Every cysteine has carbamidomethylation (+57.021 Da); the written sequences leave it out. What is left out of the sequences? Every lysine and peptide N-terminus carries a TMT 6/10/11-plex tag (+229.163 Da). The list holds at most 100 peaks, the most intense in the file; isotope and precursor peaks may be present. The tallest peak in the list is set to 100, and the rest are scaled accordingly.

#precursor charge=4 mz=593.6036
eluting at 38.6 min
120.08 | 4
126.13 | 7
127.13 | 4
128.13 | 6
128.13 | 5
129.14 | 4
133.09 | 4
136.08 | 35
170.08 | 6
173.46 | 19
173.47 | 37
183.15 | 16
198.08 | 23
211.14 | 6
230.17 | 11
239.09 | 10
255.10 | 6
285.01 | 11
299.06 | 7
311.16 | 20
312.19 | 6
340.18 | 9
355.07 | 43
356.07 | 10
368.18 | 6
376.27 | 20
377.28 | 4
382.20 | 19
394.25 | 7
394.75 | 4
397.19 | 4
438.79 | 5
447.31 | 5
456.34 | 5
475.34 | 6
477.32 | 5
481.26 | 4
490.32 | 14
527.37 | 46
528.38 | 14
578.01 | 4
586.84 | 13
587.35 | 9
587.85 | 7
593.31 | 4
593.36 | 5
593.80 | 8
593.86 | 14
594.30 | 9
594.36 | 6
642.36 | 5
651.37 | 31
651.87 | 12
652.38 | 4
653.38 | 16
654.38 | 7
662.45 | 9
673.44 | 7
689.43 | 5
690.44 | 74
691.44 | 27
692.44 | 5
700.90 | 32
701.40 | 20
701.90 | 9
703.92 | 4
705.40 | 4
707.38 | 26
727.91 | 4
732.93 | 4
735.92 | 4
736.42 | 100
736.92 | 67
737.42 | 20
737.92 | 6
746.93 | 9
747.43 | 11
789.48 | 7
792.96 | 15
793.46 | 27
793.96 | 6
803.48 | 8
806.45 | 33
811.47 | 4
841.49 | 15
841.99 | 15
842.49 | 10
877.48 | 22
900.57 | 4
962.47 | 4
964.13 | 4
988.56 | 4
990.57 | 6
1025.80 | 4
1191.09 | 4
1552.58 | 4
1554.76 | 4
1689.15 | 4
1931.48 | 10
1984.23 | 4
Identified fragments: none made
Best hit: unidentified
Precursor neutral mass: 2370.385 Da

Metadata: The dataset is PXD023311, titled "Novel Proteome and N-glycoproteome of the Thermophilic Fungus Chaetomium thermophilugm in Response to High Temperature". Sample species: Thermochaetoides thermophila. Sample details: strain: CGMCC 3.17990; material: mycelium; medium: CCM medium; time: 3 days growth; temperature: 30, 50 and 55 °C mixed in one TMT set; fraction: 17. For digestion, trypsin was used. Acquisition: HCD on Q Exactive Plus.